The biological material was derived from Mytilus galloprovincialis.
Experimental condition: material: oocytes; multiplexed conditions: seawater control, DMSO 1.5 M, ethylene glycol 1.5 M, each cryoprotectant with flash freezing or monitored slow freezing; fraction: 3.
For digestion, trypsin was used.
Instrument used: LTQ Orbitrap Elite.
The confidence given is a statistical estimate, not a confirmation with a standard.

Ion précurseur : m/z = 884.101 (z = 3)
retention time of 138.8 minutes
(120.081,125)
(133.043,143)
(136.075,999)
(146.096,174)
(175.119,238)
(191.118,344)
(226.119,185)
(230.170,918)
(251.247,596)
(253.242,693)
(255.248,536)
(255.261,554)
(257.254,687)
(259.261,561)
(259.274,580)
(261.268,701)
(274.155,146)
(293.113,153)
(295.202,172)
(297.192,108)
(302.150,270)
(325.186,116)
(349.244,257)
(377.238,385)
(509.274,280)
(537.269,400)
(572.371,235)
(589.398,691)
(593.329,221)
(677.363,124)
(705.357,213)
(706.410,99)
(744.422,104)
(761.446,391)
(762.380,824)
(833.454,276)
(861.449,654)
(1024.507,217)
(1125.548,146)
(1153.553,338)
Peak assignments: imm(Y) = 136.075 | tag ion = 230.170 | b5 = 762.380 | y3 = 589.398 | b6 = 861.449 | b2 = 537.269 | y5 = 761.446 | b1 = 377.238 | b8 = 1153.553 | a2 = 509.274 | a6 = 833.454 | a1 = 349.244 | y1 = 175.119 | y3-NH3 = 572.371 | b7 = 1024.507 | b4 = 705.357 | int. PAG = 226.119 | y3(2+) = 295.202 | int. YE = 293.113 | imm(C(cam)) = 133.043 | imm(F) = 120.081 | a4 = 677.363 | int. PAGV = 325.186 | y5-NH3 = 744.422
Matches:
1. (tmt)-FC(cam)PAGVYEYVETEDGN(deam)GK(tmt)R (prob. 99%)
PTMs: a TMT 6/10/11-plex tag on the N-terminus, carbamidomethylation on C2, deamidation on N16 and a TMT 6/10/11-plex tag on K18; Intensity explained: 57%; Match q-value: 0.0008; Stretches of unproven order: P3-A4, Y9-D14, G15-N16, G17-K18